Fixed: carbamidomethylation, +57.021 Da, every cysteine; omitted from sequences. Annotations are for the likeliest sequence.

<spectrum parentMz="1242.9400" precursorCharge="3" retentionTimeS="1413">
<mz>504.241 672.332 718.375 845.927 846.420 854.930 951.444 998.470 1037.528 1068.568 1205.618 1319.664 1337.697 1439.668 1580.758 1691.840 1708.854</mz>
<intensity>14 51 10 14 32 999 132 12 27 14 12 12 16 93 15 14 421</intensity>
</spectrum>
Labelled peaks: y4+ = 504.24, y6+ = 718.38, y15-H2O++ = 845.93, y15-NH3++ = 846.42, y15++ = 854.93, y9+ = 1037.53, y13+ = 1439.67, y15-NH3+ = 1691.84, y15+ = 1708.85
Proposed sequence: YVEHSVRYQCKNYYKLRTEGDGVYTLNNEK [60%]

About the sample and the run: Source species: Homo sapiens. Sample conditions: material: blood plasma; clinical group: obesity; extract: undepleted plasma digest. The fragments were produced by HCD.